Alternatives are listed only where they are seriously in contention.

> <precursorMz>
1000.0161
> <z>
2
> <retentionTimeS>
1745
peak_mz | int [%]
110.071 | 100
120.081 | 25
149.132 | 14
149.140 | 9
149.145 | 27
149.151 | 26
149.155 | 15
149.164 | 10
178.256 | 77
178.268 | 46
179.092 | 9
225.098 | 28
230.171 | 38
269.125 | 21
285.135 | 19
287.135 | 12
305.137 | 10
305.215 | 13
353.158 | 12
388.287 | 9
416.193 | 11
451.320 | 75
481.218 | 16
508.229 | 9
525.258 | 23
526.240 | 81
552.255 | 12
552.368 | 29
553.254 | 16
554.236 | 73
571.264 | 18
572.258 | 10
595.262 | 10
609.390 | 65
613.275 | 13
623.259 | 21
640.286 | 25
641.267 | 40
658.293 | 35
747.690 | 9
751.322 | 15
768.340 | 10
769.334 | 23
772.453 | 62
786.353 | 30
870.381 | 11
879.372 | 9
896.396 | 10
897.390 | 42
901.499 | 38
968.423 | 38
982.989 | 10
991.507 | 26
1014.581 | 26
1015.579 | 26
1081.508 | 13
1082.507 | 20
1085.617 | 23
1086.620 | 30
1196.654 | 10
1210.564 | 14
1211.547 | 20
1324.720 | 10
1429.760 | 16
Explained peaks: 451.320 y1 +K[TMTpro], 552.368 y2 +T, 609.390 y3 +G, 772.453 y4 +Y, 901.499 y5 +E, 1014.581 y6 +L, 1085.617 y7 +A, 287.135 b3 +QGT, 571.264 b5 +FH, 658.293 b6 +S, 786.353 b7 +Q, 1196.654 y8-NH3, 1324.720 y9-NH3, 269.125 b3-H2O, 416.193 b4-H2O, 553.254 b5-H2O, 554.236 b5-NH3, 640.286 b6-H2O, 641.267 b6-NH3, 768.340 b7-H2O, 769.334 b7-NH3, 896.396 b8-H2O, 897.390 b8-NH3, 968.423 b9-NH3, 1081.508 b10-NH3, 991.507 p-NH3^2, 225.098 internal HS, 285.135 internal FH, 353.158 internal HSQ, 481.218 internal HSQQ, 110.071 immonium H, 120.081 immonium F, 305.215 intact tag, 1015.579 y6+i, 1086.620 y7+i
Peptide: QGTFHSQQALEYGTK[TMTpro]
Certainty: 0.99
Share of listed intensity explained: 64%
From protein: Succinate--CoA ligase [ADP/GDP-forming] subunit alpha, mitochondrial (Suclg1, Q9WUM5)
Residues: 67-81
Order not shown by the fragments: Q1-T3, F4-H5

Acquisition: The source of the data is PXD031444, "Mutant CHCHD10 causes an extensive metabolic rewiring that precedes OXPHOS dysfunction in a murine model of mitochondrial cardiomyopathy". Organism(s): Mus musculus. The sample: material: heart. The proteins had been digested by trypsin. Note that the data were acquired on Orbitrap Fusion Lumos with HCD fragmentation.